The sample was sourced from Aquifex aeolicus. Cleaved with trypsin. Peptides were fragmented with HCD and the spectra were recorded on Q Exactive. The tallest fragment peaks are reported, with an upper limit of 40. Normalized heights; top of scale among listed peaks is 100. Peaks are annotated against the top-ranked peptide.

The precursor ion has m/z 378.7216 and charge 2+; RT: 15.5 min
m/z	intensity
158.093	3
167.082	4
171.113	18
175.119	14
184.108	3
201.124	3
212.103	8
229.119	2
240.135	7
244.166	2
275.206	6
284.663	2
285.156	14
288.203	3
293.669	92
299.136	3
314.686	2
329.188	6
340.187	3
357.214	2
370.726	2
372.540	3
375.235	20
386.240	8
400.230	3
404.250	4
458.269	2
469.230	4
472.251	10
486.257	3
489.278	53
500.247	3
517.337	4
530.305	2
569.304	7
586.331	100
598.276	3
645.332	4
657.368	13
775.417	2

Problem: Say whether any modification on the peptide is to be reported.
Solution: The answer is no.

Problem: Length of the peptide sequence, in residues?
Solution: It has 7 residues.

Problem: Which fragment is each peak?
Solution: [(586.331, "y5"), (293.669, "y5²⁺"), (489.278, "y4"), (375.235, "y3"), (171.113, "b2"), (175.119, "y1"), (285.156, "y5-NH3²⁺"), (657.368, "y6"), (472.251, "y4-NH3"), (212.103, "internal-PN"), (569.304, "y5-NH3"), (329.188, "y6²⁺"), (201.124, "internal-SI"), (158.093, "y1-NH3"), (184.108, "internal-PN-CO"), (299.136, "internal-PNS"), (288.203, "y2"), (284.663, "y5-H2O²⁺")]

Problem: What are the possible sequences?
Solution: VAPNSIR
Estimated confidence: confident, 99%
Competing matches: none close
Another precursor seems to contribute: KLDEELEKK [z=3] - y2 275.206, b3 357.214, y3 404.250, b4 486.257, y4 517.337, y6 775.417